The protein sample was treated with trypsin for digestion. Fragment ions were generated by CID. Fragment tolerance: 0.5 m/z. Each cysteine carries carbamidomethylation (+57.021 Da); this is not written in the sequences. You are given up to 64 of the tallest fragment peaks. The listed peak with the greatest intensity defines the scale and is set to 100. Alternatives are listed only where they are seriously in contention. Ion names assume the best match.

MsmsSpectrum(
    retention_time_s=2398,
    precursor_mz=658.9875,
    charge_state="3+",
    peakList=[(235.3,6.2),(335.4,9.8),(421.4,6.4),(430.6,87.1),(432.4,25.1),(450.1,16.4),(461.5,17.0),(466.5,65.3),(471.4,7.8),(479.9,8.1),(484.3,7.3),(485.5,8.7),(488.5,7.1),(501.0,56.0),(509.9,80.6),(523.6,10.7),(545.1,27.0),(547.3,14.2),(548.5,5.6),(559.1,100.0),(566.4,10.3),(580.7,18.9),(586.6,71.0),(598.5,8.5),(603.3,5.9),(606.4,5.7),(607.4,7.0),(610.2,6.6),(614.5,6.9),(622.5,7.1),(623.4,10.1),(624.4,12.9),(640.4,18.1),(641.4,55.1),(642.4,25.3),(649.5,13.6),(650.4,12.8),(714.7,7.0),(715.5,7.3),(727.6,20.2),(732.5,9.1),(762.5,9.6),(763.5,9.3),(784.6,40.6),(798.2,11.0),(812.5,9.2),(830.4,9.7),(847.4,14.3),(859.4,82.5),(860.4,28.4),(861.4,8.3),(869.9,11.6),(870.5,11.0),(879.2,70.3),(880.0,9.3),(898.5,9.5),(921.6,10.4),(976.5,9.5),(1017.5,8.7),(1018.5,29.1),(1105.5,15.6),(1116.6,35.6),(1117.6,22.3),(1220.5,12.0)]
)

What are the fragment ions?
- y2, 335.4
- y3, 450.1
- y4, 547.3
- y6, 762.5
- y7, 859.4
- y7^2, 430.6
- y8^2, 479.9
- y14^2, 830.4
- y15^2, 879.2
- y15^3, 586.6
- y16^3, 610.2
- b9, 1017.5
- b10, 1116.6
- b10^2, 559.1
- b11^2, 607.4
- b11-18^2 or a6, 598.5
- y4 isotope, 548.5
- y7 isotope, 860.4
- b10 isotope, 1117.6

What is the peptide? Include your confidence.
FAPGRPDLYVPTNPDCR
Chance of being right: 0.99
Runners-up: none

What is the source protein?
1-phosphatidylinositol 4-kinase (CHLRE_05g245550v5, A0A2K3DS70), residues 2010 to 2026.

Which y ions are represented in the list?
y2, y3, y4, y6, y7, y8, y14, y15 and y16.